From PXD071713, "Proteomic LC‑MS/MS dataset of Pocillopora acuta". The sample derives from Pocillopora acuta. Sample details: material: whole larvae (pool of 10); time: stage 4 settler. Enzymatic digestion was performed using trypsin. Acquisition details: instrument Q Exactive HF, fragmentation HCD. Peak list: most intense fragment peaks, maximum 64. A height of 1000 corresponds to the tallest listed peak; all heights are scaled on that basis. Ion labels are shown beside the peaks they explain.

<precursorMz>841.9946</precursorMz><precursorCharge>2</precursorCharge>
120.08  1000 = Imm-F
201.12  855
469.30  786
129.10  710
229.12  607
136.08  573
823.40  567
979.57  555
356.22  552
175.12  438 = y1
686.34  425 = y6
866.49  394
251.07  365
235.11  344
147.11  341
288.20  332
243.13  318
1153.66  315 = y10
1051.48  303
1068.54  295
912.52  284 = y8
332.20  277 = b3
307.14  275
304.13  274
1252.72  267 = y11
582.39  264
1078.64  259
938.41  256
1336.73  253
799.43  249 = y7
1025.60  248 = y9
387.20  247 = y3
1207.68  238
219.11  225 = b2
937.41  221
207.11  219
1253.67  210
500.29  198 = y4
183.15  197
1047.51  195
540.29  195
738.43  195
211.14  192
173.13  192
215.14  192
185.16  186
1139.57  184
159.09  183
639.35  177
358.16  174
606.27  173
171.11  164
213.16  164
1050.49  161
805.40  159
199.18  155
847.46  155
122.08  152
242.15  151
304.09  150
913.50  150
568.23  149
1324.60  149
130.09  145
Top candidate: FAIVVQLLLGEIPDR
Estimated probability: 99%
Mods: none; Error: -1.2 ppm; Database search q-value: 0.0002; Observed mass: 1681.975 Da; Order taken from the database: F1-A2, G10-E11, P13-D14
Probable co-eluting peptide: SFLEEVLQVVHDLR [z=2] - b2 235.11, y2 288.20, y4 540.29, b5 606.27, y5 639.35, y6 738.43, y7 866.49, y8 979.57, y9 1078.64, y10 1207.68, y11 1336.73